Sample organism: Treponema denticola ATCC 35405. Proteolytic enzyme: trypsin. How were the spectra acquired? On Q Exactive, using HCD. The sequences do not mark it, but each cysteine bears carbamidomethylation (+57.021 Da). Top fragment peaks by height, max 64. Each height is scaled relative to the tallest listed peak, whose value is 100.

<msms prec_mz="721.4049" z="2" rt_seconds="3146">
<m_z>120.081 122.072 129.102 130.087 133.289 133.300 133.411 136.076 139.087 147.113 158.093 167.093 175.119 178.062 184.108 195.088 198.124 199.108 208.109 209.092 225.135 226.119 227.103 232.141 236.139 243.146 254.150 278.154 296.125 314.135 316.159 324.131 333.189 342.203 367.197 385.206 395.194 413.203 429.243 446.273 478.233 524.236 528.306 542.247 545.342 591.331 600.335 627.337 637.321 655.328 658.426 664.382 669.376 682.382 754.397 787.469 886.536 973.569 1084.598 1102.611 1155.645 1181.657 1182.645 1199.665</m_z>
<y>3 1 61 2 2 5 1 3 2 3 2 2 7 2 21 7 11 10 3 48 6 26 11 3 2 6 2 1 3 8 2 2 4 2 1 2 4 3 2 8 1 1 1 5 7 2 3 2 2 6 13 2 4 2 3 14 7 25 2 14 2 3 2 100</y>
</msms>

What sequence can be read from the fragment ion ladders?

For the precursor at m/z 721.4049 in charge state 2+, the neutral mass is 1440.795 Da.

Stepping through the y ions from the C-terminus, beginning from water plus a proton (19.018):
y1 175.119: +156.101 = R
y2 232.141: +57.022 = G
y3 333.189: +101.048 = T
y4 446.273: +113.084 = L/I
y5 545.342: +99.069 = V
y6 658.426: +113.084 = L/I
y7 787.469: +129.043 = E
y8 886.536: +99.067 = V
y9 973.569: +87.033 = S
y10 1102.611: +129.042 = E
y11 1199.665: +97.054 = P
MH+ - last y ion: 242.14 = maybe E + L/I, or K + N; order not shown

These steps get as far as (242.14 Da)PESVELVLTGR, leaving the gaps open. L stands for leucine or isoleucine, which have the same mass.

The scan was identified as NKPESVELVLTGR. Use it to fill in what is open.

- NK: calculated 242.138, observed 242.14
Its calculated mass is 1440.794 Da, and the precursor gives 1440.795.

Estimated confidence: very high
Marked peaks: 158.093 is y1-NH3; 175.119 is y1; 199.108 is PE-CO internal; 209.092 is PE-H2O internal; 225.135 is b2-H2O; 226.119 is b2-NH3; 227.103 is PE internal; 232.141 is y2; 243.146 is b2; 296.125 is PES-H2O internal; 314.135 is PES internal; 316.159 is y3-NH3; 333.189 is y3; 342.203 is VEL internal; 413.203 is PESV internal; 429.243 is y4-NH3; 446.273 is y4; 542.247 is PESVE internal; 545.342 is y5; 591.331 is y11-H2O(2+); 600.335 is y11(2+); 655.328 is PESVEL internal; 658.426 is y6; 664.382 is y12(2+); 787.469 is y7; 886.536 is y8; 973.569 is y9; 1084.598 is y10-H2O; 1102.611 is y10; 1181.657 is y11-H2O; 1182.645 is y11-NH3; 1199.665 is y11